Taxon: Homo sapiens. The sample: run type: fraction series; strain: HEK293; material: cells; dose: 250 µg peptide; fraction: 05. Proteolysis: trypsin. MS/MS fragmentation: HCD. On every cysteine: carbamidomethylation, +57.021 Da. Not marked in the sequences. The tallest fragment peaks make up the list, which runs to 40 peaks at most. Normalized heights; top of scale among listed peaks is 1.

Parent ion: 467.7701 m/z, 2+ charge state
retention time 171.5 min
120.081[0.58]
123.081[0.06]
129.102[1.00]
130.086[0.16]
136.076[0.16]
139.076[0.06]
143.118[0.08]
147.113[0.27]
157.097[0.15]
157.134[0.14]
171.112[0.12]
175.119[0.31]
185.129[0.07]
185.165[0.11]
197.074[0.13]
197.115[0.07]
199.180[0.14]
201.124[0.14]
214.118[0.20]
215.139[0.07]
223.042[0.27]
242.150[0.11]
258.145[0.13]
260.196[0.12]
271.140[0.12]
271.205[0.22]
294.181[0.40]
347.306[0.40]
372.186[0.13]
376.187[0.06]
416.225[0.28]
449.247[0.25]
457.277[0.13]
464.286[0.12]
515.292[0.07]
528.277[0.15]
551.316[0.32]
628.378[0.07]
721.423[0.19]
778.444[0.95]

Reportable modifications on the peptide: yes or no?
Yes. Modification entry: carbamylation on the N-terminus.

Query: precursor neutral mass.
Subtract 1.00728 from the m/z and multiply the result by 2: 933.526 Da.

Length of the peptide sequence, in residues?
Length: 9 residues.

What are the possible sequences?
[+43.0058]-IGGISGIFK
ID confidence: 0.99
Close rivals: n/a

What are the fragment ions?
120.081 -> immonium F | 129.102 -> a1 | 130.086 -> y1-NH3 | 143.118 -> int(GI-CO) | 147.113 -> y1 | 157.097 -> b1 | 171.112 -> int(GI) | 201.124 -> int(IS) | 214.118 -> b2 | 258.145 -> int(GIS) | 271.140 -> b3 | 294.181 -> y2 | 464.286 -> y4 | 528.277 -> b6 | 551.316 -> y5 | 721.423 -> y7 | 778.444 -> y8

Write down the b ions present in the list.
b1, b2, b3 and b6.